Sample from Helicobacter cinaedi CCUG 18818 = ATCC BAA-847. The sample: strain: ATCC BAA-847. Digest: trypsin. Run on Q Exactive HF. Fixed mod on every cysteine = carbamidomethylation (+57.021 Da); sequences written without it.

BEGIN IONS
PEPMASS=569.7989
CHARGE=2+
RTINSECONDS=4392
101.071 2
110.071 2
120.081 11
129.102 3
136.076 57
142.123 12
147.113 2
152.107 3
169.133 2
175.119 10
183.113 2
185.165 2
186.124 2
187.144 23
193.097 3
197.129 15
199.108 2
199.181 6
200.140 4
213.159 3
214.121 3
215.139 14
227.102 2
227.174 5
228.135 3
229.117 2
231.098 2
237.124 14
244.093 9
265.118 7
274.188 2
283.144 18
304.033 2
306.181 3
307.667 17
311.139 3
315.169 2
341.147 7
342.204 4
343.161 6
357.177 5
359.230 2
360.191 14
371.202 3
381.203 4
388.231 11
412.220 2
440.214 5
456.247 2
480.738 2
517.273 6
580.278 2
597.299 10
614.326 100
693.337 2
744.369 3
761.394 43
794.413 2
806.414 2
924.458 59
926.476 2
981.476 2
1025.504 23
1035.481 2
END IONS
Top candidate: ITYFPENVR [near certain]
Modified residues: none
Calculated monoisotopic mass: 1137.5819 Da
Intensity explained: 83%
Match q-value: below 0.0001
Measured neutral mass: 1137.583 Da
Peak annotations:
y5 614.326
y7 924.458
Imm-Y 136.076
y6 761.394
y8 1025.504
a2 187.144
internal YF-CO 283.144
y5^2+ 307.667
b2-H2O 197.129
b3-H2O 360.191
internal TY-CO 237.124
b2 215.139
Imm-F 120.081
y3 388.231
y5-NH3 597.299
y1 175.119
internal EN 244.093
internal TY 265.118
internal PEN 341.147
internal ENV 343.161
y4 517.273
internal PENV 440.214
y6^2+ 381.203
y6-NH3 744.369
y3-NH3 371.202
internal YF 311.139
internal PE 227.102
y2 274.188
internal PE-CO 199.108